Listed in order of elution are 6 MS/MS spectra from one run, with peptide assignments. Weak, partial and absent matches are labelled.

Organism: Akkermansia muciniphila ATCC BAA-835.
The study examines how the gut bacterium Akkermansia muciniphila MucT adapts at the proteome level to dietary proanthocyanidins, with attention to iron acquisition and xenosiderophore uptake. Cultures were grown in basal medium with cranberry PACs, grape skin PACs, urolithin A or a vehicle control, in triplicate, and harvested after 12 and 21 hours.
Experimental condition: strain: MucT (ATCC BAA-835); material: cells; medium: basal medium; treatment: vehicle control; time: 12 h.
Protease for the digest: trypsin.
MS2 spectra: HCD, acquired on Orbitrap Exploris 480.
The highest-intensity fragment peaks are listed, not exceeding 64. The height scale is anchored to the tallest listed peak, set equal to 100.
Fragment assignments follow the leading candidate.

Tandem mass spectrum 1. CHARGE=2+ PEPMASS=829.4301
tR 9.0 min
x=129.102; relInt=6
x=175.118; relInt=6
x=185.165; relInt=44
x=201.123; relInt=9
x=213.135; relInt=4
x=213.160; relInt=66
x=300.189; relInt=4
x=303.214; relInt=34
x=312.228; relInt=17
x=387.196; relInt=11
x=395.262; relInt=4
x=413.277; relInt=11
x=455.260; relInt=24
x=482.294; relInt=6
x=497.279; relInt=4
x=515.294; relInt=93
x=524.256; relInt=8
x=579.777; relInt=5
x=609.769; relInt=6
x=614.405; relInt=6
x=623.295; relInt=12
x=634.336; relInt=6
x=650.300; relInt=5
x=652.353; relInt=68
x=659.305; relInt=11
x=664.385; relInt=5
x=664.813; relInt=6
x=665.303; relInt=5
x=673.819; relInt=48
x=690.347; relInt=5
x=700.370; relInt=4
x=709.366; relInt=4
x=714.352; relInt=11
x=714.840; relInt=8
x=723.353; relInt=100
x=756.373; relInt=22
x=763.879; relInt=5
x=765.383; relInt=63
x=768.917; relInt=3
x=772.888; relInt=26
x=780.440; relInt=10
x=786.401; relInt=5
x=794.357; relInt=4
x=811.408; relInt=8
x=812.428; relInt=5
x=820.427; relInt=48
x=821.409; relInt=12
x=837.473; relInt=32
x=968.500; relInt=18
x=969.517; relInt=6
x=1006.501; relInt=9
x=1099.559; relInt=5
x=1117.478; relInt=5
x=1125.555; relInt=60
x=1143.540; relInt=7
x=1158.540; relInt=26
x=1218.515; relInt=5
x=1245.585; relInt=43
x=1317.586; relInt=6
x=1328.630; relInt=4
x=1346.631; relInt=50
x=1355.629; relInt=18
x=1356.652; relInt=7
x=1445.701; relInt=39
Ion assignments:
  129.102 y1-H2O
  185.165 a2
  201.123 int VT
  213.160 b2
  300.189 int VVT
  303.214 y2
  312.228 b3
  395.262 b4-H2O
  413.277 b4
  482.294 b5-H2O
  497.279 y4-H2O
  515.294 y4
  579.777 y9^2+
  623.295 y10^2+
  634.336 y5-H2O
  652.353 y5
  664.813 y11-H2O^2+
  665.303 y11-NH3^2+
  673.819 y11^2+
  714.352 y12-H2O^2+
  714.840 y12-NH3^2+
  723.353 y12^2+
  756.373 b13^2+
  763.879 y13-H2O^2+
  772.888 y13^2+
  780.440 y6
  820.427 prec-H2O^2+
  837.473 y7
  1006.501 b9
  1125.555 b10-H2O
  1158.540 y9
  1245.585 y10
  1328.630 y11-H2O
  1346.631 y11
  1445.701 y12
Putative peptide: IVVTSC[Propionamide]M[Oxidation]GKHPDRK 90%

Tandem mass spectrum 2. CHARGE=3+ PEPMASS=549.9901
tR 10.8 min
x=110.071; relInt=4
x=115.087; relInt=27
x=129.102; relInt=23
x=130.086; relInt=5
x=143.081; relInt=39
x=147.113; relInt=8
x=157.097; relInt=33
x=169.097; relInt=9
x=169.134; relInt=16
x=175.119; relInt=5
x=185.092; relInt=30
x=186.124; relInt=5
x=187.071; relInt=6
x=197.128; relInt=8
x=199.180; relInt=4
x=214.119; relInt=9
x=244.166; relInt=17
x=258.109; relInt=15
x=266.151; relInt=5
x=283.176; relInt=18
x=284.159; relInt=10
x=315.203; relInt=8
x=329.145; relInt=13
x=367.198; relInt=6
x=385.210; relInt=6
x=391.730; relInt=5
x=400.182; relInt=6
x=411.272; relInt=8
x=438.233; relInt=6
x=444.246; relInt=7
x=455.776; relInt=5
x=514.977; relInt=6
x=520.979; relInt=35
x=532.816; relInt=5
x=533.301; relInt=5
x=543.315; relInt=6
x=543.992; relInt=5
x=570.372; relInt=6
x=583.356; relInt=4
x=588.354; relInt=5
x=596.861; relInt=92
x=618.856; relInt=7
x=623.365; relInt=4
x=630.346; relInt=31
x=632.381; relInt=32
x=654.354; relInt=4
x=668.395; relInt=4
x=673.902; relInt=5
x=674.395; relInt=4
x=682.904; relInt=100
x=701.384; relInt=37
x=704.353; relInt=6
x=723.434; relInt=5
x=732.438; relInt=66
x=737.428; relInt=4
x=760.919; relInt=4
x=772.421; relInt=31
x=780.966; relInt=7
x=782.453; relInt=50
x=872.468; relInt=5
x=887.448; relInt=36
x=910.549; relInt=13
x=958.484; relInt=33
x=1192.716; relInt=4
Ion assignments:
  129.102 y1-H2O
  130.086 y1-NH3
  147.113 y1
  157.097 a2
  169.097 int AP
  169.134 int PV-CO
  185.092 b2
  186.124 int GK
  197.128 int PV
  266.151 b3-H2O
  283.176 int PGK
  284.159 b3
  367.198 b4-H2O
  385.210 b4
  391.730 y7^2+
  411.272 int PGKK
  438.233 b5-H2O
  455.776 y8^2+
  520.979 y15^3+
  570.372 y5
  588.354 y11-NH3^2+
  596.861 y11^2+
  632.381 y12^2+
  673.902 y13-H2O^2+
  674.395 y13-NH3^2+
  682.904 y13^2+
  723.434 y14-H2O^2+
  732.438 y14^2+
  780.966 y15^2+
  782.453 y7
  910.549 y8
  1192.716 y11
Putative peptide: SPVTAPGKKPDRPAVK 99%

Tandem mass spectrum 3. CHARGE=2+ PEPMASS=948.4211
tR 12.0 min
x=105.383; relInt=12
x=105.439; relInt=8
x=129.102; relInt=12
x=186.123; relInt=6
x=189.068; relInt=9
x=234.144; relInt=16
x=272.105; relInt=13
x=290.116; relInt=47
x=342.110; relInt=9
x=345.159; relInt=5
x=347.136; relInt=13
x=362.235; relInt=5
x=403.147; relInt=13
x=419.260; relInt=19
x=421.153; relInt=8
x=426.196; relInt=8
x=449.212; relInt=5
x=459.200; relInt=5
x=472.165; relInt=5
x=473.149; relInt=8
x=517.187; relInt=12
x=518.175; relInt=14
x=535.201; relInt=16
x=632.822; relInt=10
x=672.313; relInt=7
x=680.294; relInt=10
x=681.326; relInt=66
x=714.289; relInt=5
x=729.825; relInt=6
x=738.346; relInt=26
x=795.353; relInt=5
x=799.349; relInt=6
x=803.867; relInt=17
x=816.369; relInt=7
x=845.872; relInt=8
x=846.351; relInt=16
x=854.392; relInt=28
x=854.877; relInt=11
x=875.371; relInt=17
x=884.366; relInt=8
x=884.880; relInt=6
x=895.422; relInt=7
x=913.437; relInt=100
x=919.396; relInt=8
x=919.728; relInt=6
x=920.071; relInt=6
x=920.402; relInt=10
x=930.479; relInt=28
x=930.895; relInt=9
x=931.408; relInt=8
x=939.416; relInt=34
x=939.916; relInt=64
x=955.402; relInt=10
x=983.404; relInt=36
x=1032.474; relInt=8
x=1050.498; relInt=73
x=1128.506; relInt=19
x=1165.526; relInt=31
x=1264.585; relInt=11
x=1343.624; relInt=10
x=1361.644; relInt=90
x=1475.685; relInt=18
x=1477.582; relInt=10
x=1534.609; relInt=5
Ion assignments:
  129.102 y1-H2O
  186.123 int GK
  189.068 b2
  234.144 y2
  272.105 b3-H2O
  290.116 b3
  347.136 int TMN
  362.235 y3
  403.147 b4-H2O
  419.260 y4
  421.153 b4
  426.196 int NPVD
  449.212 int PVDH
  517.187 b5-H2O
  518.175 b5-NH3
  535.201 b5
  672.313 y14-H2O^2+
  681.326 y14^2+
  714.289 b7-NH3
  729.825 y15-NH3^2+
  738.346 y15^2+
  795.353 y16-NH3^2+
  799.349 y9-NH3
  803.867 y16^2+
  845.872 y17-NH3^2+
  846.351 b8
  854.392 y17^2+
  875.371 b18^2+
  895.422 y10-H2O
  913.437 y10
  939.416 prec-H2O^2+
  939.916 prec-NH3^2+
  983.404 b9
  1032.474 y11-H2O
  1050.498 y11
  1165.526 y12
  1264.585 y13
  1343.624 y14-H2O
  1361.644 y14
  1475.685 y15
  1477.582 b15
  1534.609 b16
Putative peptide: GMTMNPVDHPN[Ammonia-loss]GGGEGKSK 70%

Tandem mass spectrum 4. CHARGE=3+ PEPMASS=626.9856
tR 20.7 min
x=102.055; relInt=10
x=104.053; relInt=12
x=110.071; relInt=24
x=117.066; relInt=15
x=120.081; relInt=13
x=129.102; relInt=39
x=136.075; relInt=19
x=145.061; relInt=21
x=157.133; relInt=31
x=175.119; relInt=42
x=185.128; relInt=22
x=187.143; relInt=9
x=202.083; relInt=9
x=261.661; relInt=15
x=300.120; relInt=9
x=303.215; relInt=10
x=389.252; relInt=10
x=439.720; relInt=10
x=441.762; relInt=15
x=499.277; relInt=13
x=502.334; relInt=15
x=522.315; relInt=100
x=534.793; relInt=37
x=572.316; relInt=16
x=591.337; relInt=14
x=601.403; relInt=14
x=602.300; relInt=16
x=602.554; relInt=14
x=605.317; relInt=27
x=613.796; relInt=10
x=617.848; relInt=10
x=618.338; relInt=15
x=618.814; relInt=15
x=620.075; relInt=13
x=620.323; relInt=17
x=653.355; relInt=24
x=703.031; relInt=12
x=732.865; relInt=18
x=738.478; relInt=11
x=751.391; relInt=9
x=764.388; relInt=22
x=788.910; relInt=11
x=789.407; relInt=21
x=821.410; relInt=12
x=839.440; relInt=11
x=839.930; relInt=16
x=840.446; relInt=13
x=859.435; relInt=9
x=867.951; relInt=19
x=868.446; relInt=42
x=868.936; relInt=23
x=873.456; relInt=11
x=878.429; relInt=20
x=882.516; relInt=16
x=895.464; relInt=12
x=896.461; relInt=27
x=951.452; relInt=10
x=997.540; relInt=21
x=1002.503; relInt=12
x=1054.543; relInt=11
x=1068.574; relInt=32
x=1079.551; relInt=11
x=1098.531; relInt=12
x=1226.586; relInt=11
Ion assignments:
  104.053 M immonium
  110.071 H immonium
  117.066 a2
  120.081 F immonium
  145.061 b2
  175.119 y1
  202.083 b3
  261.661 y4^2+
  439.720 y8-NH3^2+
  522.315 y4
  572.316 b6
  613.796 b13^2+
  653.355 y5
  764.388 y6-NH3
  788.910 y14^2+
  789.407 y14^2+ iso1
  821.410 y7-NH3
  839.440 y15^2+
  859.435 y16-NH3^2+
  867.951 y16^2+
  873.456 b9
  878.429 y8-NH3
  895.464 y8
  896.461 y17^2+
  1098.531 b12
  1226.586 b13
Putative peptide: SGGTIRPGFE[Dehydrated]GGQMPLHR 85%

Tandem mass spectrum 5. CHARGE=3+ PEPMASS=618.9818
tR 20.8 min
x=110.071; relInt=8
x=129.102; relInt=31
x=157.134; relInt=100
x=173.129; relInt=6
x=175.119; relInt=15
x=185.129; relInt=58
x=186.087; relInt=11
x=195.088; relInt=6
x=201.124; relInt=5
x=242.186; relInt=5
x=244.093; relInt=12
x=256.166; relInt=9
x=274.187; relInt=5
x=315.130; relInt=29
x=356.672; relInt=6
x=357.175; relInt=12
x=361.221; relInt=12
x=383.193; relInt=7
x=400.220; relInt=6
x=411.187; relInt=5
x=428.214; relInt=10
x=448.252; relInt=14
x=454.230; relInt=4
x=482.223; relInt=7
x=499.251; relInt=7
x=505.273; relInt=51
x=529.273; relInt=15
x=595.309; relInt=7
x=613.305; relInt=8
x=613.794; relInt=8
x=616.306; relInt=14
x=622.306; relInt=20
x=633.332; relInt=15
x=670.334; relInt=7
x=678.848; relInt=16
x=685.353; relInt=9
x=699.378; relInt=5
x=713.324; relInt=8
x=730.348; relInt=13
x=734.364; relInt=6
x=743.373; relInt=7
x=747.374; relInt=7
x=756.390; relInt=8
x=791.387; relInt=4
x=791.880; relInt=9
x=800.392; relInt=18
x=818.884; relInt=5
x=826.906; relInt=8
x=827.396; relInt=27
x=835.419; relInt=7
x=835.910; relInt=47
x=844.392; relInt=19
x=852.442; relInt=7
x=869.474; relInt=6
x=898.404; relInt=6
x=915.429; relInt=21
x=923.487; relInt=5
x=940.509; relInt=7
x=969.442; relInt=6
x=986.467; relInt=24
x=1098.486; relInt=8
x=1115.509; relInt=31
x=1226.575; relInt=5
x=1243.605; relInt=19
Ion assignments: none made
Putative peptide: unidentified

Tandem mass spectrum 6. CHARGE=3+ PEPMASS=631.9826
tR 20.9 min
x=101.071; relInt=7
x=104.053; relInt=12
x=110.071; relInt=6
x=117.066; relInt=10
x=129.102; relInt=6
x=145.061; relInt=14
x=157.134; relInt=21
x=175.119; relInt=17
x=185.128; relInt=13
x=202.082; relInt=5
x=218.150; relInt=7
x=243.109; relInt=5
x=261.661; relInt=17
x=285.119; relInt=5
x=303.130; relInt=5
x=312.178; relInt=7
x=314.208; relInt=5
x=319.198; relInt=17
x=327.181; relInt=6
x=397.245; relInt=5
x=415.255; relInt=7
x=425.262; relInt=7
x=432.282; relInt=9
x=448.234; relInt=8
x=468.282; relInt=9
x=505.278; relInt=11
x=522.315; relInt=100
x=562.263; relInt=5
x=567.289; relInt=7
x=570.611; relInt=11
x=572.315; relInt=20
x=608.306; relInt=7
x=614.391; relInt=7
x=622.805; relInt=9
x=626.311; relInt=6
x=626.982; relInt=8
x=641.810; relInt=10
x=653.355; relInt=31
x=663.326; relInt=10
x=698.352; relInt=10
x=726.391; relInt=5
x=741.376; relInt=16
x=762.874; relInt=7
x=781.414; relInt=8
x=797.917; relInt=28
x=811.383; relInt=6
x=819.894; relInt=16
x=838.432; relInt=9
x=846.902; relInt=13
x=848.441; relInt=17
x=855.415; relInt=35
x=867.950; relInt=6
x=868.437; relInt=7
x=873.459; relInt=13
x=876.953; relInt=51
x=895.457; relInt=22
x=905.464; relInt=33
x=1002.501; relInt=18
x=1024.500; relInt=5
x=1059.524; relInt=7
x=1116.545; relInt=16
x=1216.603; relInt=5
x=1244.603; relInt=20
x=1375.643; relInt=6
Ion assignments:
  101.071 Q immonium
  157.134 a2
  175.119 y1
  185.128 b2
  505.278 y5
  570.611 y16^3+
  608.306 y17^3+
  626.311 prec-NH3^3+
  641.810 y12^2+
  698.352 y13^2+
  762.874 y14^2+
  811.383 y15-NH3^2+
  819.894 y15^2+
  846.902 y16-NH3^2+
  855.415 y16^2+
Putative peptide: ALANEIKEAANNQGSSVR with a sodium ion in place of a proton (+21.982 Da); the site is not settled 40%